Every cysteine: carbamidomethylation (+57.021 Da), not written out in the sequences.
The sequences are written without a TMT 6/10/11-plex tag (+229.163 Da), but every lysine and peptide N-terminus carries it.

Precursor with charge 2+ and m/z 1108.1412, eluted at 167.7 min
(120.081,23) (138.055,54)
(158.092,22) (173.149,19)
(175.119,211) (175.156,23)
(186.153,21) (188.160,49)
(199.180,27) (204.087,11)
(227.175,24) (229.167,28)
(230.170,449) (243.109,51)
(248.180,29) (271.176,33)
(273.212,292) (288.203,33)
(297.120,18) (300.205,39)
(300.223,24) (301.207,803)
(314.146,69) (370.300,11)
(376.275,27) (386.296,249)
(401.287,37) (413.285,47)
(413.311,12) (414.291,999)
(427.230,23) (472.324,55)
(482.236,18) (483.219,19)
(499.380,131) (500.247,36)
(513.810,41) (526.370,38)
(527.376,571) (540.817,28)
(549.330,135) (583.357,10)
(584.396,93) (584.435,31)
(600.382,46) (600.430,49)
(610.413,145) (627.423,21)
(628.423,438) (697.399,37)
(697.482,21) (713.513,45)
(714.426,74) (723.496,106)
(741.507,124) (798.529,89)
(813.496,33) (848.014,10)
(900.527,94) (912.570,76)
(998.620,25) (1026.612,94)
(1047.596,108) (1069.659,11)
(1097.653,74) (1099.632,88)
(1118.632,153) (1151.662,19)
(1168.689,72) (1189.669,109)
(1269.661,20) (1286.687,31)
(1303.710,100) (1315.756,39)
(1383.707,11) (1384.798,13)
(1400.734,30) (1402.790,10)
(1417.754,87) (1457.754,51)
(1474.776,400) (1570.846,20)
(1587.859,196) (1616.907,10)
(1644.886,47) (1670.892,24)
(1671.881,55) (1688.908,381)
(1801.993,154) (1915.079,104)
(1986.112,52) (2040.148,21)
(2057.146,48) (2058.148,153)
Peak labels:
mz,ion
175.119,y1 +R
288.203,y2 +I
401.287,y3 +I
472.324,y4 +A
600.382,y5 +Q
714.426,y6 +N
813.496,y7 +V
900.527,y8 +S
1047.596,y9 +F
1118.632,y10 +A
1189.669,y11 +A
1303.710,y12 +N
1417.754,y13 +N
1474.776,y14 +G
1587.859,y15 +L
1688.908,y16 +T
1801.993,y17 +I
1915.079,y18 +L
301.207,b1 +A
414.291,b2 +L
527.376,b3 +I
628.423,b4 +T
741.507,b5 +L
798.529,b6 +G
912.570,b7 +N
1026.612,b8 +N
1097.653,b9 +A
1168.689,b10 +A
1315.756,b11 +F
1402.790,b12 +S
158.092,y1-NH3
271.176,y2-NH3
583.357,y5-NH3
697.399,y6-NH3
1286.687,y12-NH3
1400.734,y13-NH3
1457.754,y14-NH3
1570.846,y15-NH3
1670.892,y16-H2O
1671.881,y16-NH3
610.413,b4-H2O
723.496,b5-H2O
1151.662,b10-NH3
273.212,a1
386.296,a2
499.380,a3
600.430,a4
713.513,a5
998.620,a8
1069.659,a9
1099.632,prec-NH3^2+
199.180,internal LI-CO
227.175,internal LI
243.109,internal NQ
314.146,internal NQA
427.230,internal NQAI
120.081,immonium F
230.170,intact tag
Likeliest peptide: ALITLGNNAAFSVNQAIIR
Assignment confidence: 99%
Modifications: only the fixed ones
Elemental formula: C96[13C]4H168N27[15N]O28
Protein match: Armadillo repeat-containing protein 10 (ARMC10, Q8N2F6)
Location: 117-135
Organism: Homo sapiens
Measured neutral mass: 2214.268 Da
Order not fixed by the main ion series: none

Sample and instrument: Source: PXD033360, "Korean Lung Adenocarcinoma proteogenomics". Sample source (organism): Homo sapiens. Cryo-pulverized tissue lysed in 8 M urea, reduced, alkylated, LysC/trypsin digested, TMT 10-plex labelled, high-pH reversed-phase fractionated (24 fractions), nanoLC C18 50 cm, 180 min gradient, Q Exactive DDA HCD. Sample conditions: material: lung tissue; clinical group: never-smoker lung adenocarcinoma without EGFR or ALK alteration; extract: tryptic peptides, high-pH reversed-phase fraction, global proteome; fraction: 4. The proteins underwent trypsin digestion. Instrument used: Q Exactive. Fragmentation used: HCD.